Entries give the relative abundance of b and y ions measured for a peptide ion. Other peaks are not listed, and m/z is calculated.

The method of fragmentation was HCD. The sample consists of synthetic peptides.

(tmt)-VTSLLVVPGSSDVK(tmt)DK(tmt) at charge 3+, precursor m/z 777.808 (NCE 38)
329.239 29 b1
376.276 51 y1
424.784 5 y3++
430.286 14 b2
474.318 50 y4++
491.303 10 y2
517.318 23 b3
531.832 5 y5++
575.348 5 y6++
618.864 5 y7++
630.402 60 b4
647.374 4 y8++
695.901 100 y9++
743.486 94 b5
745.435 20 y10++
794.969 5 y11++
842.555 61 b6
848.561 8 y3
851.511 5 y12++
921.061 1 b14++
941.623 27 b7
947.629 7 y4
978.575 4 b15++
1062.656 2 y5
1149.688 2 y6
1293.741 4 y8
1390.794 24 y9
1489.863 2 y10

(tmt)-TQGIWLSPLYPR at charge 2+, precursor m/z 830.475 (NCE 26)
175.119 17 y1
272.172 58 y2
331.218 60 b1
435.235 14 y3
459.276 52 b2
516.298 24 b3
629.382 100 b4
645.372 60 y5
732.404 62 y6
815.461 86 b5
845.488 42 y7
928.545 62 b6
1015.577 83 b7
1031.567 85 y8
1144.651 19 y9
1201.673 54 y10
1225.714 36 b9
1329.731 55 y11
1388.778 66 b10
1485.830 8 b11

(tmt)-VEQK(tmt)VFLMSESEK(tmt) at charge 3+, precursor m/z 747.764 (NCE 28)
329.239 19 b1
376.276 32 y1
458.281 17 b2
472.302 19 b4++
505.318 12 y2
521.837 54 b5++
586.340 3 b3
592.350 40 y3
595.371 76 b6++
651.913 95 b7++
717.433 100 b8++
721.393 22 y4
760.949 33 b9++
808.425 49 y5
825.470 41 b10++
828.476 7 y10++
868.987 10 b11++
892.505 12 y11++
933.508 19 b12++
939.465 31 y6
957.026 16 y12++
1052.550 13 y7
1199.618 10 y8

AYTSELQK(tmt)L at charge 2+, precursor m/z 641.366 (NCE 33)
132.102 3 y1
235.108 46 b2
336.155 24 b3
365.755 3 y4++
489.360 75 y2
524.316 3 y7++
552.230 6 b5
605.848 3 y8++
617.418 100 y3
665.314 5 b6
730.502 76 y4
859.545 28 y5
946.577 41 y6
1047.625 25 y7

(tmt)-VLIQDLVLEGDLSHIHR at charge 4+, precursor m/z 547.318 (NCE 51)
175.119 36 y1
281.664 4 y4++
312.178 20 y2
325.180 3 y5++
329.239 77 b1
381.722 1 y6++
425.262 16 y3
442.323 100 b2
555.407 36 b3
562.321 10 y4
649.353 14 y5
683.465 7 b4
762.437 12 y6
798.492 41 b5
877.464 2 y7
911.576 1 b6
934.485 7 y8
1063.528 4 y9

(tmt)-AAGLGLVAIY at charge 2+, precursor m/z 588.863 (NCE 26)
182.081 4 y1
295.165 12 y2
366.202 1 y3
542.350 2 b4
599.371 16 b5
712.456 78 b6
811.524 31 b7
882.561 100 b8
995.645 4 b9

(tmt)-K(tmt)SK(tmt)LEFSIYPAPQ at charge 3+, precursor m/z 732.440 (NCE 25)
147.076 6 y1
244.129 100 y2
315.166 2 y3
412.219 14 y4
575.282 3 y5
637.426 1 b5++
710.960 2 b6++
754.476 4 b7++
811.018 19 b8++
892.550 58 b9++
941.076 5 b10++
976.595 94 b11++

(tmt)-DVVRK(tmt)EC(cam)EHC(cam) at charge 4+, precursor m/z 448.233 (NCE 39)
179.048 100 y1
316.107 11 y2
345.197 79 b1
350.221 5 b4++
352.903 2 b5+++
395.917 26 b6+++
444.266 27 b2
449.260 15 b7+++
492.274 61 b8+++
537.961 17 b9+++
543.334 9 b3
673.387 3 b7++
737.908 5 b8++

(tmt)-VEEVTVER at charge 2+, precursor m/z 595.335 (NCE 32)
175.119 100 y1
304.162 6 y2
329.239 26 b1
403.230 4 y3
458.281 19 b2
504.278 6 y4
587.324 49 b3
603.346 23 y5
686.392 29 b4
732.389 13 y6
787.440 37 b5
861.431 24 y7
886.508 17 b6
1015.551 30 b7

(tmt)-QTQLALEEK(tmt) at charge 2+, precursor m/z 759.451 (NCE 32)
358.229 95 b1
376.276 75 y1
459.276 37 b2
505.318 70 y2
587.335 74 b3
634.361 60 y3
700.419 83 b4
747.445 60 y4
771.456 77 b5
818.482 91 y5
884.540 52 b6
931.566 54 y6
1013.583 60 b7
1059.625 31 y7
1142.625 45 b8
1160.672 100 y8

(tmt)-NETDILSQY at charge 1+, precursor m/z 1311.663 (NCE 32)
344.213 6 b1
473.256 12 b2
574.303 7 b3
689.330 100 b4
802.414 49 b5
915.498 39 b6
1002.531 16 b7
1130.589 10 b8

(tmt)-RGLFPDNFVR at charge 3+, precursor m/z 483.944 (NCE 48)
175.119 100 y1
193.639 30 b1++
222.150 35 b2++
274.187 16 y2
278.692 11 b3++
352.226 25 b4++
374.193 4 y6++
386.271 11 b1
400.753 8 b5++
421.256 13 y3
443.293 10 b2
458.266 91 b6++
515.288 28 b7++
535.299 64 y4
556.377 14 b3
650.326 29 y5
703.445 10 b4
747.378 23 y6
894.447 2 y7
915.525 11 b6
1029.568 4 b7

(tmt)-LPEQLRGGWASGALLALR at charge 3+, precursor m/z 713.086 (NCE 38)
175.119 69 y1
343.254 85 b1
483.800 15 b6++
569.350 23 b3
697.408 23 b4
741.407 15 b12++
776.925 46 b13++
784.955 23 y15++
800.499 23 y8
833.467 38 b14++
871.536 15 y9
890.009 23 b15++
898.002 100 y17++
925.528 23 b16++
982.070 8 b17++
1171.658 15 y12